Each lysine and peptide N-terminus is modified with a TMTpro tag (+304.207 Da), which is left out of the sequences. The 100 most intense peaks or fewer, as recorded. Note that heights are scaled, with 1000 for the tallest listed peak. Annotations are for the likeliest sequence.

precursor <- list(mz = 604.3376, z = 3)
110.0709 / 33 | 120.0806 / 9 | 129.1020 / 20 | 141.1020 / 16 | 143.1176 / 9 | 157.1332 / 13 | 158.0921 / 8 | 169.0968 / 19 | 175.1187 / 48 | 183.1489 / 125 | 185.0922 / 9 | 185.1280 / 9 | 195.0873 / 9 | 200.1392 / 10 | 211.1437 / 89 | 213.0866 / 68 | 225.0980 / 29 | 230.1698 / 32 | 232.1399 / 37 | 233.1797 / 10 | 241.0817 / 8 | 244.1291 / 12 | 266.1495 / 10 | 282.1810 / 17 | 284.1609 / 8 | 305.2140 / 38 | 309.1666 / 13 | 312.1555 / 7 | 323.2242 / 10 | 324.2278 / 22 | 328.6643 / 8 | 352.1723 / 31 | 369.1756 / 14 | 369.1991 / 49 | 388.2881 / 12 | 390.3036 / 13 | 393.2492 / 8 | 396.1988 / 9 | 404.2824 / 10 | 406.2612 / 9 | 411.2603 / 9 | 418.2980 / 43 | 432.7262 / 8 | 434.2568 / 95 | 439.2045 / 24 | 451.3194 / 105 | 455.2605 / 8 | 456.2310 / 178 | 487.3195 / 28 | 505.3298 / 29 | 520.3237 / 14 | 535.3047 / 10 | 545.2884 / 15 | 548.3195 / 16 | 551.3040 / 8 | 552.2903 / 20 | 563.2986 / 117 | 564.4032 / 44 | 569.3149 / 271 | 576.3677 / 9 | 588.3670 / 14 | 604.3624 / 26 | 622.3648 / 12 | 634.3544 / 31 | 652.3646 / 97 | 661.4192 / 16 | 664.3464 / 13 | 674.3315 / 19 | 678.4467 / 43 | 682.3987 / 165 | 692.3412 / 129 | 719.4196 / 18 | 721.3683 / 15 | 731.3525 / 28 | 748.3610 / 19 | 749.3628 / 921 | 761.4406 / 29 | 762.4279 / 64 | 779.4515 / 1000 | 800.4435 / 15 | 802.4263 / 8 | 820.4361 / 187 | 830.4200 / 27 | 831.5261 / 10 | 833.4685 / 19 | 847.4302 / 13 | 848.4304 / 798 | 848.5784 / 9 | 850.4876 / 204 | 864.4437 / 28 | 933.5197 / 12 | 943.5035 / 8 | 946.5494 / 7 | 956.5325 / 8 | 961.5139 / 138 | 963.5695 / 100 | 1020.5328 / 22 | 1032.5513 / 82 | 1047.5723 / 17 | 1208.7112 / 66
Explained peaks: 175.1187 is y1 +R; 232.1399 is y2 +G; 369.1991 is y3 +H; 456.2310 is y4 +S; 569.3149 is y5 +L; 682.3987 is y6 +L; 779.4515 is y7 +P; 850.4876 is y8 +A; 963.5695 is y9 +L; 434.2568 is b1 +E; 563.2986 is b2 +E; 692.3412 is b3 +E; 749.3628 is b4 +G; 848.4304 is b5 +V; 961.5139 is b6 +L; 1032.5513 is b7 +A; 158.0921 is y1-NH3; 352.1723 is y3-NH3; 439.2045 is y4-NH3; 551.3040 is y5-H2O; 552.2903 is y5-NH3; 761.4406 is y7-H2O; 762.4279 is y7-NH3; 833.4685 is y8-NH3; 946.5494 is y9-NH3; 545.2884 is b2-H2O; 674.3315 is b3-H2O; 731.3525 is b4-H2O; 830.4200 is b5-H2O; 943.5035 is b6-H2O; 406.2612 is a1; 535.3047 is a2; 664.3464 is a3; 721.3683 is a4; 820.4361 is a5; 933.5197 is a6; 141.1020 is AP-CO internal; 157.1332 is LA-CO internal; 169.0968 is AP internal; 183.1489 is PL-CO internal; 185.1280 is LA internal; 195.0873 is HG internal; 211.1437 is PL internal; 225.0980 is SH internal; 282.1810 is LAP internal; 324.2278 is PLL internal; 411.2603 is PLLS internal; 548.3195 is PLLSH internal; 110.0709 is immonium H; 305.2140 is tag ion
Potential peptides:
1) EEEGVLAPLLSHGR (firm, 99%)
Modified residues: only the fixed ones; Chemical formula: C73[13C]7H132N20[15N]2O25; Calculated monoisotopic mass: 1809.9910 Da; Precursor mass error: +0.0 ppm; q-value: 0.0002; Source protein: AP-1 complex subunit mu-2 (Ap1m2, Q9WVP1); Organism: Mus musculus

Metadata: The sample was taken from Mus musculus. Conditions of this sample: strain: C57BL/6J; genotype: wild type; mixed in run: ages 6, 15, 24 and 30 months. Protein cleavage by trypsin. The spectra were recorded on Orbitrap Fusion Lumos.